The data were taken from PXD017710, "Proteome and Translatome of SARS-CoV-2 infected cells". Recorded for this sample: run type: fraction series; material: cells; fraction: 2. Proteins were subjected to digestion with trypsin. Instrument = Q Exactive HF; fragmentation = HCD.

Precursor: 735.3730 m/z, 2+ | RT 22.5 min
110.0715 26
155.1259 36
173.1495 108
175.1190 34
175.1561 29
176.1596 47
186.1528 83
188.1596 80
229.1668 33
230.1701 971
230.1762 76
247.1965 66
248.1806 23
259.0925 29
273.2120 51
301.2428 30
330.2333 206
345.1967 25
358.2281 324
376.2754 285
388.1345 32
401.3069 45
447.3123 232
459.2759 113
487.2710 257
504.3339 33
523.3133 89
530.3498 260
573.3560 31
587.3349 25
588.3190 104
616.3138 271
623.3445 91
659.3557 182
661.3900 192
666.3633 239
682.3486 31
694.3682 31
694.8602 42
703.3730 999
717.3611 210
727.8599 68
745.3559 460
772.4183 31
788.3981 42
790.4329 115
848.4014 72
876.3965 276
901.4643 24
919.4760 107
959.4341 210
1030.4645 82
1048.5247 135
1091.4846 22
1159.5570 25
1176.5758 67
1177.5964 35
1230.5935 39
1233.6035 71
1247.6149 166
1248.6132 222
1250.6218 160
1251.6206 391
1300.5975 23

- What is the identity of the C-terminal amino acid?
  Lysine, written K.

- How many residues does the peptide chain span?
  8 residues in total.

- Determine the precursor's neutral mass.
  That works out to 1468.731 Da: (m/z − 1.00728) × 2.

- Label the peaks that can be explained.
  230.1701 -> cleaved tag | 330.2333 -> a1 | 358.2281 -> b1 | 376.2754 -> y1 | 388.1345 -> int(EEE) | 447.3123 -> y2 | 459.2759 -> a2 | 487.2710 -> b2 | 530.3498 -> y3-CH4SO | 588.3190 -> a3 | 616.3138 -> b3 | 661.3900 -> y4-CH4SO | 703.3730 -> p-CH4SO++ | 717.3611 -> a4 | 745.3559 -> b4 | 790.4329 -> y5-CH4SO | 848.4014 -> a5 | 876.3965 -> b5 | 919.4760 -> y6-CH4SO | 959.4341 -> b6-CH4SO | 1030.4645 -> b7-CH4SO

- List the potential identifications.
  (+229.16)-QEEEMM(+15.99)AK(+229.16) (prob. 0.98)

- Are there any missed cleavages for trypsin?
  Zero.

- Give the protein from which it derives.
  Myosin-9 (MYH9, P35579), residues 843 to 850.

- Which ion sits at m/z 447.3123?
  You are looking at y2 at m/z 447.3123, which corresponds to the last 2 residues (AK), charge 1+.